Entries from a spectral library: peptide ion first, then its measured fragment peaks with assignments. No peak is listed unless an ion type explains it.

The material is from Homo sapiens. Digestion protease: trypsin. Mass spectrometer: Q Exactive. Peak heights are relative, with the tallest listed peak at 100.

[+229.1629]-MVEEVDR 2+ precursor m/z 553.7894
932.46  7 = b6
817.43  5 = b5
789.44  3 = a5
746.36  12 = y6
718.36  38 = b4
690.37  18 = a4
647.30  6 = y5
589.32  42 = b3
561.33  8 = a3
518.26  13 = y4
460.28  23 = b2
432.28  6 = a2
389.21  16 = y3
372.19  4 = y3-17
361.21  29 = b1
358.16  9 = int VEE
340.15  5 = int VEE-18
333.21  16 = a1
290.15  8 = y2
273.12  17 = y2-17
259.09  8 = int EE
241.08  5 = int EE-18
231.10  3 = int EE-28
230.17  59 = intact tag
229.12  14 = int VE
215.10  3 = int VD
201.12  8 = int VE-28
175.12  100 = y1
158.09  19 = y1-17
157.11  3 = y1-18
112.09  11 = immonium R-17
Assignment confidence: very strong

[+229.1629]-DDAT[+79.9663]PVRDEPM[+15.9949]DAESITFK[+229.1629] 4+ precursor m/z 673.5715
834.35  8 = b12(2+)
824.50  7 = y5
785.36  22 = b12-98(2+)
737.48  8 = y4
654.79  30 = b9(2+)
624.39  60 = y3
614.30  41 = b4-98
605.80  33 = b9-98(2+)
597.30  6 = int PVRDE
541.28  11 = b8-98(2+)
523.34  58 = y2
460.22  27 = b2
376.28  100 = y1
345.20  7 = b1
230.17  66 = intact tag
215.14  10 = int IT
201.09  5 = int AE
187.14  9 = int IT-28
120.08  20 = immonium F
Assignment confidence: very strong

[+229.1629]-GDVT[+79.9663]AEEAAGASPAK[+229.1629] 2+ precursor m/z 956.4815
1313.69  7 = y12-98
1270.61  6 = b12-98
1230.65  7 = y11
1183.58  12 = b11-98
1112.54  11 = b10-98
1055.52  10 = b9-98
1030.57  8 = y9
984.48  13 = b8-98
913.44  19 = b7-98
907.48  53 = parent-98(2+)
901.53  9 = y8
830.49  11 = y7
784.40  18 = b6-98
759.45  17 = y6
702.43  6 = y5
655.36  11 = b5-98
631.39  27 = y4
584.32  41 = b4-98
544.36  65 = y3
501.29  12 = b3
473.29  10 = a3
447.31  5 = y2
402.22  75 = b2
376.27  45 = y1
287.19  9 = b1
230.17  100 = intact tag
Assignment confidence: very strong

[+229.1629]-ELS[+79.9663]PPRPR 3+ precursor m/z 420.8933
605.35  5 = y5-17
541.32  23 = b3-98
525.32  11 = y4
508.30  65 = y4-17
472.29  8 = b2
444.30  7 = a2
402.74  11 = y7-98(2+)
388.23  63 = parent-98(3+)
359.21  32 = b1
331.22  15 = a1
311.69  28 = y5(2+)
303.18  8 = y5-17(2+)
272.17  25 = y2
263.17  8 = y4(2+)
255.14  13 = y2-17
254.16  9 = y2-18
230.17  100 = intact tag
175.12  26 = y1
158.09  6 = y1-17
112.09  18 = immonium R-17
Assignment confidence: very strong

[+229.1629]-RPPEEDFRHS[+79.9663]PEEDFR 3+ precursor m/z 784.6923
998.43  9 = y8-98
967.45  10 = b14-98(2+) M+1
966.95  5 = b14-98(2+)
953.49  25 = b6
936.46  5 = b6-17
934.91  4 = y15-98(2+)
861.37  5 = y7-98
838.46  3 = b5
792.35  16 = y6
732.37  6 = b10-98(2+) M+1
731.87  5 = b10-98(2+)
709.42  3 = b4
651.30  9 = y10-98(2+)
628.83  4 = b8(2+)
568.22  5 = int PPEED
566.26  4 = y4
477.25  8 = b6(2+)
471.17  4 = y7-18(2+)
386.27  27 = b1
322.19  100 = y2
305.16  8 = y2-17
304.18  5 = y2-18
230.17  19 = intact tag
227.10  4 = int PE
175.12  23 = y1
158.09  8 = y1-17
120.08  15 = immonium F
112.09  9 = immonium R-17
110.07  16 = immonium H
Assignment confidence: very strong

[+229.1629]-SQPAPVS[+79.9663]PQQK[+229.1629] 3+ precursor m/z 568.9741
994.58  5 = y7-98
897.53  4 = y6-98
878.49  4 = b7-98
798.47  4 = y5-98
729.44  3 = y4
632.39  10 = y3
615.36  15 = y3-17
613.35  50 = b4
585.36  25 = a4
542.31  12 = b3
504.33  31 = y2
497.80  3 = y7-98(2+)
487.31  9 = y2-17
445.26  100 = b2
427.25  7 = b2-18
417.26  10 = a2
399.74  4 = y5-98(2+)
376.28  30 = y1
317.20  15 = b1
289.21  4 = a1
266.15  6 = int PAP
230.17  45 = intact tag
226.12  7 = int QP
197.13  3 = int PV
169.13  4 = int PV-28
Assignment confidence: very strong